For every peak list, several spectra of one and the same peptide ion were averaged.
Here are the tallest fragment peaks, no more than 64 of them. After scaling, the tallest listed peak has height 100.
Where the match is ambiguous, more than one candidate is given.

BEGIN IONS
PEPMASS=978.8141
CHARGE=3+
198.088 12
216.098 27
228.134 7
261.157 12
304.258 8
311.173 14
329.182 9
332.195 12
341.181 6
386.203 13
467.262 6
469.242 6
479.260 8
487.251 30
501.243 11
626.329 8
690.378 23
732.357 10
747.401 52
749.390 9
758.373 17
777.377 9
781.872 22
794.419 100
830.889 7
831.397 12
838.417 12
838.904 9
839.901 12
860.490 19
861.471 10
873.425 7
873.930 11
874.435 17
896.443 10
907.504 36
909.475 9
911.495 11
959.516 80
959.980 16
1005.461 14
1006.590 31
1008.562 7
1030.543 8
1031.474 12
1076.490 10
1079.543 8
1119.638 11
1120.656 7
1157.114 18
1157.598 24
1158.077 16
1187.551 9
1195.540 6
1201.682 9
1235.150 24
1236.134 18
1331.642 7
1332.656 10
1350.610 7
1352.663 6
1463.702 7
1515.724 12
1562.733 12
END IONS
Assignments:
794.419,y7
907.504,y8
216.098,b2
781.872,y13^2+
1005.461,b18-H2O^2+
311.173,b3-H2O
386.203,b4
198.088,b2-H2O
911.495,b9
501.243,internal-PAFNA
329.182,b3
626.329,y5
479.260,y4
1008.562,b10
467.262,b5-H2O
Peptide call: NTIGVGVNRPGC[Carbamidomethyl]FAEY[Sulfo]LVIPAFNAFK
Match confidence: probable
Could also be: none
Calculated mass: 2933.4204 Da
Explained intensity: 30%
Cleavages seen: 10 of 25
From protein: L-threonine 3-dehydrogenase (tdh, P07913)
Location: 109-134
Organism: Escherichia coli
Residues the ladder does not order: N1-T2, V5-R9, G11-F13, A14-V18, P20-A21, N23-K26

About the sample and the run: The sample was taken from Escherichia coli. MS/MS fragmentation: HCD.